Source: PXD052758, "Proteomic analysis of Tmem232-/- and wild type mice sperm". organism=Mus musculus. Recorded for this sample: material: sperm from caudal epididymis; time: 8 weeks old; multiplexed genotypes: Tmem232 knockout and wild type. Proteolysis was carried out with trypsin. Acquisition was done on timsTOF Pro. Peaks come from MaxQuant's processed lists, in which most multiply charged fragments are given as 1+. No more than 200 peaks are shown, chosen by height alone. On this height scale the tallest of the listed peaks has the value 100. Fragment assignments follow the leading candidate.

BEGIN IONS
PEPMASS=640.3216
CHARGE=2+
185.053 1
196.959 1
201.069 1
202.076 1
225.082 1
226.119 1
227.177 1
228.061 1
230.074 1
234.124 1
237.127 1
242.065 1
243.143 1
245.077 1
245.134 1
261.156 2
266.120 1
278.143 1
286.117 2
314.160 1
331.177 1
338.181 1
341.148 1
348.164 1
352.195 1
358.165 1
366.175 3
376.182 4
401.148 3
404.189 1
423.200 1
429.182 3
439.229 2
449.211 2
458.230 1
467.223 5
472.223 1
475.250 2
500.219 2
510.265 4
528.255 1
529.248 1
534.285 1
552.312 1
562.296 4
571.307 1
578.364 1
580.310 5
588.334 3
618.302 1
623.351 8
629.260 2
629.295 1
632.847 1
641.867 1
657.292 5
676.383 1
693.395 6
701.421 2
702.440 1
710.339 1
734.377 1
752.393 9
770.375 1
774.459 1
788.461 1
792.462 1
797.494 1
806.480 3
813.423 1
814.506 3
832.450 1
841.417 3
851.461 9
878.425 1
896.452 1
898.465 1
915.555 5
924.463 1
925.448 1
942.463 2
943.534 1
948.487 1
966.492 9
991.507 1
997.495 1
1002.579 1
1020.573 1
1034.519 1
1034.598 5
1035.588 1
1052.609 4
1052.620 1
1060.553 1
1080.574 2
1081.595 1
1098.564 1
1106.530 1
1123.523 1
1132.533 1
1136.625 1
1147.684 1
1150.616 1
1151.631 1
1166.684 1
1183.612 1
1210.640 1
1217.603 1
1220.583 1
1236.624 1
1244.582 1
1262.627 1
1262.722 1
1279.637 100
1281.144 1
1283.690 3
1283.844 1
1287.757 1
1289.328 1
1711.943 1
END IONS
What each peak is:
201.069	b2-H2O
338.181	y2
429.182	b4
439.229	y3
510.265	y4
623.351	y5
629.295	a6
657.292	b6
734.377	y6-H2O
752.393	y6
770.375	b7
813.423	a8
841.417	b8
851.461	y7
942.463	b9
948.487	y8
1279.637	p
Peptide call: M(ox)ALD(-h2o)VEIATYR
Confidence: very low, 25%